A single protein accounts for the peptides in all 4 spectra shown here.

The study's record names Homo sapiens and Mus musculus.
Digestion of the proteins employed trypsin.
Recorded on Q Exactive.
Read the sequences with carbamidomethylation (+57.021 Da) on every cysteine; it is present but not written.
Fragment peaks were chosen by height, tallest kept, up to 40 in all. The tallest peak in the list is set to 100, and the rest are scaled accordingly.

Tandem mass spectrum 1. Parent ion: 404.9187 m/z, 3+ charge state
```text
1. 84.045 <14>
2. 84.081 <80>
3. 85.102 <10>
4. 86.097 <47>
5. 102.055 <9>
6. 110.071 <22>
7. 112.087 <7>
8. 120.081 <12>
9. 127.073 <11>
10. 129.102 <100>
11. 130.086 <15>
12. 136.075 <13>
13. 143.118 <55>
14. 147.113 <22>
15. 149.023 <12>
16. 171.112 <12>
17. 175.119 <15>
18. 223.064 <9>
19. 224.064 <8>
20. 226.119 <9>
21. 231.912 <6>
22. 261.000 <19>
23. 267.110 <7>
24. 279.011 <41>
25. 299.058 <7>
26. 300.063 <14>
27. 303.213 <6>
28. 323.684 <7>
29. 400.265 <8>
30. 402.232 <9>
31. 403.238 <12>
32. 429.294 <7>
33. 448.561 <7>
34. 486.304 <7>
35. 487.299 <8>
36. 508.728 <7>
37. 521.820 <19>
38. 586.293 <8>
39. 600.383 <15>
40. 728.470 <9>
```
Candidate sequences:
* GLADKKISPKR	near certain, 99%
Identified fragments:
```text
1. 84.045 <14> [unassigned]
2. 84.081 <80> [immonium K-NH3]
3. 85.102 <10> [unassigned]
4. 86.097 <47> [immonium L/I]
5. 102.055 <9> [unassigned]
6. 110.071 <22> [unassigned]
7. 112.087 <7> [immonium R-NH3]
8. 120.081 <12> [unassigned]
9. 127.073 <11> [unassigned]
10. 129.102 <100> [unassigned]
11. 130.086 <15> [unassigned]
12. 136.075 <13> [unassigned]
13. 143.118 <55> [a2]
14. 147.113 <22> [unassigned]
15. 149.023 <12> [unassigned]
16. 171.112 <12> [b2]
17. 175.119 <15> [y1]
18. 223.064 <9> [unassigned]
19. 224.064 <8> [unassigned]
20. 226.119 <9> [unassigned]
21. 231.912 <6> [unassigned]
22. 261.000 <19> [unassigned]
23. 267.110 <7> [unassigned]
24. 279.011 <41> [unassigned]
25. 299.058 <7> [unassigned]
26. 300.063 <14> [unassigned]
27. 303.213 <6> [y2]
28. 323.684 <7> [unassigned]
29. 400.265 <8> [y3]
30. 402.232 <9> [unassigned]
31. 403.238 <12> [unassigned]
32. 429.294 <7> [unassigned]
33. 448.561 <7> [unassigned]
34. 486.304 <7> [y8++]
35. 487.299 <8> [y4]
36. 508.728 <7> [unassigned]
37. 521.820 <19> [y9++]
38. 586.293 <8> [unassigned]
39. 600.383 <15> [y5]
40. 728.470 <9> [y6]
```

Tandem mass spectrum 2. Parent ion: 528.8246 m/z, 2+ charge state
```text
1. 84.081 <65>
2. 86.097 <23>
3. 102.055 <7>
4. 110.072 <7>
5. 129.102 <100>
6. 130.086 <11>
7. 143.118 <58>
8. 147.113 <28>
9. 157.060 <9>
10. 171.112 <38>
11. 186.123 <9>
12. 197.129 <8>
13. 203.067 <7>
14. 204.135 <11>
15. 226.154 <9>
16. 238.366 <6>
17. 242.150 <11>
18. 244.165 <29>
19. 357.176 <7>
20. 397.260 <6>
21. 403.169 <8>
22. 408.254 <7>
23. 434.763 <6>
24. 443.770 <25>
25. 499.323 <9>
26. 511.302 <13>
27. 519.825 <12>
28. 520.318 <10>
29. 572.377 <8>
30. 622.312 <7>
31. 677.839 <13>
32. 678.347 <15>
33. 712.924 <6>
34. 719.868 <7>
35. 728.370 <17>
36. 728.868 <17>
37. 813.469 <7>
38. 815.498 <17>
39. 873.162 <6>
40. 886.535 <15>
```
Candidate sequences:
* GLADKKISPK	near certain, 99%
Identified fragments:
```text
1. 84.081 <65> [immonium K-NH3]
2. 86.097 <23> [immonium L/I]
3. 102.055 <7> [unassigned]
4. 110.072 <7> [unassigned]
5. 129.102 <100> [y1-H2O]
6. 130.086 <11> [y1-NH3]
7. 143.118 <58> [a2]
8. 147.113 <28> [y1]
9. 157.060 <9> [unassigned]
10. 171.112 <38> [b2]
11. 186.123 <9> [unassigned]
12. 197.129 <8> [unassigned]
13. 203.067 <7> [unassigned]
14. 204.135 <11> [unassigned]
15. 226.154 <9> [y2-H2O]
16. 238.366 <6> [unassigned]
17. 242.150 <11> [b3]
18. 244.165 <29> [y2]
19. 357.176 <7> [b4]
20. 397.260 <6> [unassigned]
21. 403.169 <8> [unassigned]
22. 408.254 <7> [y7++]
23. 434.763 <6> [y8-H2O++]
24. 443.770 <25> [y8++]
25. 499.323 <9> [unassigned]
26. 511.302 <13> [unassigned]
27. 519.825 <12> [p-H2O++]
28. 520.318 <10> [p-NH3++]
29. 572.377 <8> [y5]
30. 622.312 <7> [unassigned]
31. 677.839 <13> [unassigned]
32. 678.347 <15> [unassigned]
33. 712.924 <6> [unassigned]
34. 719.868 <7> [unassigned]
35. 728.370 <17> [unassigned]
36. 728.868 <17> [unassigned]
37. 813.469 <7> [unassigned]
38. 815.498 <17> [y7]
39. 873.162 <6> [unassigned]
40. 886.535 <15> [y8]
```

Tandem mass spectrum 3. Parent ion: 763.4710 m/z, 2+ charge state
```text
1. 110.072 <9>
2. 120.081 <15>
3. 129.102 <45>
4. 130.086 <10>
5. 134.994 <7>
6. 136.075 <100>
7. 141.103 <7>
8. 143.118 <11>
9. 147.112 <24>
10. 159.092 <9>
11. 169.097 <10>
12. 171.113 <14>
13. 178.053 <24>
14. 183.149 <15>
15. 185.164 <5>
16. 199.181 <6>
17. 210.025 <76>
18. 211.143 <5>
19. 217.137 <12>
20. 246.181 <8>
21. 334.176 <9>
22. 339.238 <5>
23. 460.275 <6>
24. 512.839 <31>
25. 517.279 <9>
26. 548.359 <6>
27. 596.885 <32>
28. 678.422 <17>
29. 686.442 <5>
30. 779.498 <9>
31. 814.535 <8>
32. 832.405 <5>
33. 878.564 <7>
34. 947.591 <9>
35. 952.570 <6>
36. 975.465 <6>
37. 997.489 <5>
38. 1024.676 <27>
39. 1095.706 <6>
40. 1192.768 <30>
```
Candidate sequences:
* GLYPAPLKIIDVVK	near certain, 99%
Identified fragments:
```text
1. 110.072 <9> [unassigned]
2. 120.081 <15> [unassigned]
3. 129.102 <45> [y1-H2O]
4. 130.086 <10> [y1-NH3]
5. 134.994 <7> [unassigned]
6. 136.075 <100> [immonium Y]
7. 141.103 <7> [internal PA-CO]
8. 143.118 <11> [a2]
9. 147.112 <24> [y1]
10. 159.092 <9> [unassigned]
11. 169.097 <10> [internal PA]
12. 171.113 <14> [b2]
13. 178.053 <24> [unassigned]
14. 183.149 <15> [internal PL-CO]
15. 185.164 <5> [unassigned]
16. 199.181 <6> [unassigned]
17. 210.025 <76> [unassigned]
18. 211.143 <5> [internal PL]
19. 217.137 <12> [unassigned]
20. 246.181 <8> [y2]
21. 334.176 <9> [b3]
22. 339.238 <5> [internal PLK]
23. 460.275 <6> [y4]
24. 512.839 <31> [y9++]
25. 517.279 <9> [unassigned]
26. 548.359 <6> [y10++]
27. 596.885 <32> [y11++]
28. 678.422 <17> [y12++]
29. 686.442 <5> [y6]
30. 779.498 <9> [unassigned]
31. 814.535 <8> [y7]
32. 832.405 <5> [unassigned]
33. 878.564 <7> [unassigned]
34. 947.591 <9> [unassigned]
35. 952.570 <6> [unassigned]
36. 975.465 <6> [unassigned]
37. 997.489 <5> [unassigned]
38. 1024.676 <27> [y9]
39. 1095.706 <6> [y10]
40. 1192.768 <30> [y11]
```

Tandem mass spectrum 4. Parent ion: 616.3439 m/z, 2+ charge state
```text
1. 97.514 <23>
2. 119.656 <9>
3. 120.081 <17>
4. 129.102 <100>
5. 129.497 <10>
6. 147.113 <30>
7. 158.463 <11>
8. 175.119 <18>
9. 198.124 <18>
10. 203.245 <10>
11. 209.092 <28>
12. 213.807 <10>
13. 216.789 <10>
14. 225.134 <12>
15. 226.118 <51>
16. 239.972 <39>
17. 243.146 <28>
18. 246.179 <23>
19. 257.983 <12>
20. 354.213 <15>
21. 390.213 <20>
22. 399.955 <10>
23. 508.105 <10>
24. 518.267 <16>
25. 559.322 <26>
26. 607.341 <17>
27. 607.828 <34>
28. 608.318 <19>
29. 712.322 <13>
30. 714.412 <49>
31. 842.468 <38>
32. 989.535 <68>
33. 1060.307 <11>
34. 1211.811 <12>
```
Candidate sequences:
* NKFGAPQKDVK	near certain, 99%
Identified fragments:
```text
1. 97.514 <23> [unassigned]
2. 119.656 <9> [unassigned]
3. 120.081 <17> [immonium F]
4. 129.102 <100> [y1-H2O]
5. 129.497 <10> [unassigned]
6. 147.113 <30> [y1]
7. 158.463 <11> [unassigned]
8. 175.119 <18> [unassigned]
9. 198.124 <18> [unassigned]
10. 203.245 <10> [unassigned]
11. 209.092 <28> [unassigned]
12. 213.807 <10> [unassigned]
13. 216.789 <10> [unassigned]
14. 225.134 <12> [b2-H2O]
15. 226.118 <51> [b2-NH3]
16. 239.972 <39> [unassigned]
17. 243.146 <28> [b2]
18. 246.179 <23> [y2]
19. 257.983 <12> [unassigned]
20. 354.213 <15> [internal PQK]
21. 390.213 <20> [b3]
22. 399.955 <10> [unassigned]
23. 508.105 <10> [unassigned]
24. 518.267 <16> [b5]
25. 559.322 <26> [y10++]
26. 607.341 <17> [p-H2O++]
27. 607.828 <34> [p-NH3++]
28. 608.318 <19> [unassigned]
29. 712.322 <13> [unassigned]
30. 714.412 <49> [y6]
31. 842.468 <38> [y8]
32. 989.535 <68> [y9]
33. 1060.307 <11> [unassigned]
34. 1211.811 <12> [unassigned]
```

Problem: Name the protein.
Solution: Trifunctional enzyme subunit alpha, mitochondrial (HADHA, P40939, Homo sapiens).

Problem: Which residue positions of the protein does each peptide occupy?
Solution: GLADKKISPK (250-259), GLADKKISPKR (250-260), GLYPAPLKIIDVVK (296-309), NKFGAPQKDVK (352-362).

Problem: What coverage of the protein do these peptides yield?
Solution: Coverage = 36/763 residues = 5%.